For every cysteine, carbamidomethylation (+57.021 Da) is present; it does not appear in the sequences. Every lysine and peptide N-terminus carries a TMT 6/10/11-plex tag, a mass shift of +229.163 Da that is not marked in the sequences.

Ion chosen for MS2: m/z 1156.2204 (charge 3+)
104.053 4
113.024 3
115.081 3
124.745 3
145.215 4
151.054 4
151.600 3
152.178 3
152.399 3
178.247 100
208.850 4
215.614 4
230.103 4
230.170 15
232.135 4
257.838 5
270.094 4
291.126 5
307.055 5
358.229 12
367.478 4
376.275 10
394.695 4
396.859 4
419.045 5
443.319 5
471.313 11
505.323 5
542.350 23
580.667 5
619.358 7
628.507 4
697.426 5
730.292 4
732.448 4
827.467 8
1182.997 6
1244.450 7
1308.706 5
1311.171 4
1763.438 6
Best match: QLAPGMVQQMQSVCSDCNGEGEVINEK
Confidence: 90%
Modified residues: only the fixed ones
Formula: C136[13C]8H238N38[15N]2O50S4
Precursor error: -0.3 ppm
Protein match: DnaJ homolog subfamily A member 2 (DNAJA2, O60884)
Residues: 173-199
Protein's organism: Homo sapiens
Observed mass: 3465.639 Da
Order not shown by the fragments: P4-M6, V7-V23
Peak labels: b3 at 542.350, whole tag at 230.170, b1 at 358.229, b2 at 471.313, y1 at 376.275, b6 at 827.467, y3 at 619.358, a2 at 443.319, y2 at 505.323, y4 at 732.448, Imm-M at 104.053

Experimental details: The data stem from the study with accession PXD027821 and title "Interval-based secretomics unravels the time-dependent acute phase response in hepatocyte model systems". Sampled organism(s): Homo sapiens. Sample conditions: material: secretome (cell culture supernatant). Proteolysis: trypsin. Mass spectrometer: Q Exactive.